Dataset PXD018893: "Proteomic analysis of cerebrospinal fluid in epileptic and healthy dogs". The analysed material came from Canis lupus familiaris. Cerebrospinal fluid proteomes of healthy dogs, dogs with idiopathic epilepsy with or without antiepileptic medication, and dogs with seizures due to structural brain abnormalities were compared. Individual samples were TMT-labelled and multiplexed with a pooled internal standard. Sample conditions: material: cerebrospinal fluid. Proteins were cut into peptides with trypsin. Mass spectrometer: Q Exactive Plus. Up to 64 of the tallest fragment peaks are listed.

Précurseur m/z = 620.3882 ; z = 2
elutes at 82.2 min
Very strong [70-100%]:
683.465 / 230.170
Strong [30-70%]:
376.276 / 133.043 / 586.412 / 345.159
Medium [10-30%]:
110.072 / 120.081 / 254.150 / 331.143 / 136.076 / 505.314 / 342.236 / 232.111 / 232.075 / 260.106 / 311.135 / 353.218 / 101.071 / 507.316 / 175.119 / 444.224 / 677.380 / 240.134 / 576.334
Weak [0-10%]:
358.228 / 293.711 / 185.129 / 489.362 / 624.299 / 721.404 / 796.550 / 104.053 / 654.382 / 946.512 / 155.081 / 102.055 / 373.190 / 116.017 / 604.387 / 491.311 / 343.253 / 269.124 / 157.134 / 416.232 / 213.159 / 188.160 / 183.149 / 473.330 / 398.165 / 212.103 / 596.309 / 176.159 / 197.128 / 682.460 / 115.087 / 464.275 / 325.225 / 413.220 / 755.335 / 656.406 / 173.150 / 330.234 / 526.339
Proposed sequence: IAC[Carbamidomethyl]VLPPLK[TMT6plex] (99%)
Mods: carbamidomethylation on C3 and a TMT 6/10/11-plex tag on K9
Molecular formula: C55[13C]4H103N12[15N]O13S
Theoretical neutral mass: 1238.7624 Da
Mass error: -0.4 ppm
Explained intensity: 49%
Bonds covered: 7 of 8
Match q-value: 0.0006
Order taken from the database: I1-A2
Fragment assignments: 376.276 y1; 489.362 y2; 586.412 y3; 683.465 y4; 342.236 y4^2+; 796.550 y5; 185.129 b2; 345.159 b3; 444.224 b4; 157.134 a2; 416.232 a4; 331.143 int AC[Carbamidomethyl]V; 373.190 int C[Carbamidomethyl]VL; 133.043 C(cam) immonium; 230.170 whole tag